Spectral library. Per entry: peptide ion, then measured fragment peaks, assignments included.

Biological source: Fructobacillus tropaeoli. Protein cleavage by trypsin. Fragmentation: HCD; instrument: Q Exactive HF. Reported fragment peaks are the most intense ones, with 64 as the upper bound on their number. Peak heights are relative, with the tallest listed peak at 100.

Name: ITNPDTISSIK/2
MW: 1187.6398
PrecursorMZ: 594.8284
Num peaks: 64
56.05 2
60.05 1 imm S
69.07 2
70.03 1
70.07 7 imm P
72.08 10
74.06 4 imm T
84.04 3
84.08 6 imm K-NH3
86.10 100 imm L/I
87.06 11 imm N
88.04 1 imm D
101.07 3
102.06 2
104.05 1
110.07 7
120.08 12
129.07 3
129.10 7 y1-H2O
130.09 2 y1-NH3
136.08 5
142.12 5
143.12 2
147.11 5 y1
169.13 1
171.11 9
175.12 6
185.09 2 int PD-CO
185.17 4
187.14 11 a2
197.13 7 b2-H2O
198.09 1 int TN-H2O
201.12 1 int IS
203.10 2
213.09 2 int PD
215.14 7 b2
216.10 3 int TN
231.10 1
235.11 4
242.15 1
244.09 4
249.12 2
260.20 1 y2
277.12 2
283.14 4
303.72 2
303.76 1
304.16 1
310.18 1
311.17 3 b3-H2O
314.13 1 int PDT
321.98 2
347.23 2 y3
357.18 1
392.14 1
430.74 3 y8 2+
434.26 6 y4
441.22 1
507.23 1
533.27 1
547.34 1 y5
648.39 2 y6
714.28 1
860.47 2 y8
Reliability: 99%

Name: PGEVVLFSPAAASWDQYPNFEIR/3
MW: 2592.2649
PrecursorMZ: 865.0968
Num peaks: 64
60.05 7 imm S
70.06 4
70.07 60 imm P
72.08 13 imm V
84.04 9 imm E-H2O
86.10 33 imm L/I
101.07 20 imm Q
115.09 3
120.08 11 imm F
129.10 4
130.07 12
132.08 4
133.06 5
136.08 34 imm Y
141.10 5 int PA-CO
155.08 9 b2
159.09 100 imm W
169.10 9 int PA
175.12 24 y1
185.09 4 int SP
186.12 5
187.09 4
201.12 4 int EV-CO
212.10 9 int PN
229.12 6 int EV
230.11 8 int AAS
240.13 16 int PAA
244.09 13 int DQ
246.12 11 int SW-CO
256.13 9 a3
264.13 7
274.12 15 int SW
284.12 32 b3
285.09 6
286.14 4 int GEV
288.20 33 y2
302.11 9 int WD
303.73 19
311.17 5 int PAAA
327.17 8 int SPAA
355.20 13 a4
359.17 5 int PNF
380.19 6
383.19 46 b4
388.21 8 y6 2+
389.15 8 int SWD
398.20 12 int PAAAS
413.15 5
417.25 15 y3
430.17 8 int WDQ
454.27 8 a5
464.25 4 b5-H2O
469.74 3 y7 2+
482.26 31 b5
488.21 4 int PNFE
496.28 4
564.31 6 y4
567.35 6 a6
595.35 17 b6
643.34 4
678.36 6 y5
713.70 6
742.41 9 b7
775.41 45 y6
Reliability: 98%

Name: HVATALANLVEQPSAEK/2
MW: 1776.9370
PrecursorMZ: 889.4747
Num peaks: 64
62.60 3
69.07 3
70.07 13 imm P
72.08 13 imm V
74.06 11 imm T
77.80 3
84.05 4 imm E-H2O
84.08 9 imm K-NH3
86.10 44 imm L/I
101.07 4 imm Q
110.07 77 imm H
120.08 3
121.11 3
129.10 14 y1-H2O
130.09 3 y1-NH3
136.08 13
138.07 10
147.11 13 y1
164.12 8
164.28 3
167.82 3
175.12 4
182.08 4
192.11 4
209.14 100 a2
212.40 47
226.12 13 int QP
228.13 9 int NL
237.13 95 b2
237.76 3
244.13 5 int ATA
258.14 4 y2-H2O
261.16 18
265.12 4
267.11 4
272.17 5
276.16 7 y2
283.13 4
290.16 27 b3-H2O
299.17 17 int LAN
303.74 12
308.17 18 b3
315.13 4
335.19 4
339.21 4
347.19 3 y3
357.22 3
385.17 5 int PSAE
391.21 11 b4-H2O
409.22 7 b4
445.27 6
462.25 13 b5-H2O
480.25 10 b5
510.90 3
531.28 29 y5
593.34 10 b6
594.34 5
642.32 5 y6-NH3
678.35 5
788.38 4 y7
826.65 3
1095.39 3
1416.65 3
1526.38 4
Reliability: 99%

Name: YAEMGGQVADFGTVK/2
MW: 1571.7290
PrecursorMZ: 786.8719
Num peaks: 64
56.05 3
70.07 13
72.08 14 imm V
84.04 5 imm E-H2O
84.08 6 imm K-NH3
86.10 15
87.06 3
101.07 6 imm Q
102.06 13 imm E
104.05 10 imm M
110.07 35
120.08 14 imm F
129.10 8 y1-H2O
130.09 7 y1-NH3
133.06 3
136.08 69 imm Y
147.11 14 y1
155.08 3
165.10 10
167.08 4
173.09 3 int AE-CO
175.12 7
185.09 7
186.09 3 int GQ
201.09 15 int AE
207.11 78 a2
212.65 3
212.68 14
218.15 3
228.13 3 int QV
233.10 10 int EM-CO
235.11 100 b2
243.08 6 int EM-H2O
243.11 12 int GGQ
244.09 12
246.18 9 y2
259.14 3
261.09 4 int EM
300.10 4
303.72 4
331.23 4
332.13 5 int AEM
336.15 6 a3
342.18 3 int GGQV
343.16 10
347.23 4 y3
357.12 4
357.18 3
364.15 73 b3
374.15 10 int MGGQ
394.16 3
404.25 17 y4
419.19 5
428.25 3
432.26 4
456.25 10
485.18 5
551.32 20 y5
569.33 4
602.36 4
666.34 9 y6
717.39 5
737.39 14 y7
836.45 4 y8
Reliability: 99%